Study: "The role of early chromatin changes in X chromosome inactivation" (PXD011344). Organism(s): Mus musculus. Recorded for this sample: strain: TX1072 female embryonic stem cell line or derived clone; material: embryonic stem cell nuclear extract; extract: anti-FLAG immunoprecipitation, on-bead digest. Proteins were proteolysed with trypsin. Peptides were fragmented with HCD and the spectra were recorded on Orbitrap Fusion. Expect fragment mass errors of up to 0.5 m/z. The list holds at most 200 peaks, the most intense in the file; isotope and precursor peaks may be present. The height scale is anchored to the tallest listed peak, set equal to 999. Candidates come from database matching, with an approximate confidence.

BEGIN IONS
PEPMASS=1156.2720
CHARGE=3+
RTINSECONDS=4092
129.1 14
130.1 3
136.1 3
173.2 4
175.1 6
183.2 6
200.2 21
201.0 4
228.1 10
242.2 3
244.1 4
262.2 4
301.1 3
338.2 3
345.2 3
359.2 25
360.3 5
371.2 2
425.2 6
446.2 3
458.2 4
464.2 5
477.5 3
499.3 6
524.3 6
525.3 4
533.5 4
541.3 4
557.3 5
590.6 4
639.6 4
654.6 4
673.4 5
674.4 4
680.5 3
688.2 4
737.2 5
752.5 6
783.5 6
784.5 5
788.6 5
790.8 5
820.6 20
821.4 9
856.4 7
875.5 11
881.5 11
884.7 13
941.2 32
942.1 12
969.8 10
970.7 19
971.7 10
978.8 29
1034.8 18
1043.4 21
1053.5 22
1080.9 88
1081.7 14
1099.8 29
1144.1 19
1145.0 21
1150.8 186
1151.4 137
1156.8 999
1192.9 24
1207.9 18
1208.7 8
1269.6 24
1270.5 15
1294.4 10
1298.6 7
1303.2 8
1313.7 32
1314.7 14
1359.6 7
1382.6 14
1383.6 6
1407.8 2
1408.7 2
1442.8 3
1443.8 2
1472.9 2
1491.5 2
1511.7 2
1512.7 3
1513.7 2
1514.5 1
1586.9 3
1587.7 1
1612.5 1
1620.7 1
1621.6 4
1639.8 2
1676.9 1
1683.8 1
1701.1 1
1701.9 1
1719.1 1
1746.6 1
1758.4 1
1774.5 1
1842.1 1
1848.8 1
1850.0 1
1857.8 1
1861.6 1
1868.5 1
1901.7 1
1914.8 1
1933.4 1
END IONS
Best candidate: QVPFNEVRLPPPPDIKKEISEGDEVEVYSR (prob. 99%)
Chemical formula: C155H244N40O50; Calculated mass: 3465.7780 Da; Precursor mass error: +4.7 ppm; Intensity explained: 23%; Protein: RNA-binding protein FXR1 (Fxr1, Q61584)
Ion assignments:
y1 175.1
a2 200.2
b2 228.1
y2-H2O 244.1
y2 262.2
y3 425.2
y4 524.3
b11++ 639.6
b12++ 688.2
y6 752.5
y14++ 820.6
y15-H2O++ 875.5
y7 881.5
y15++ 884.7
y16++ 941.2
b8 970.7
b8 isotope 971.7
b17++ 978.8
b18++ 1043.4
y9 1053.5
y28+++ 1080.9
b19++ 1099.8
y20++ 1144.1
y21++ 1192.9
b21++ 1207.9
y11 1269.6
y11 isotope 1270.5
y12 1382.6
y12 isotope 1383.6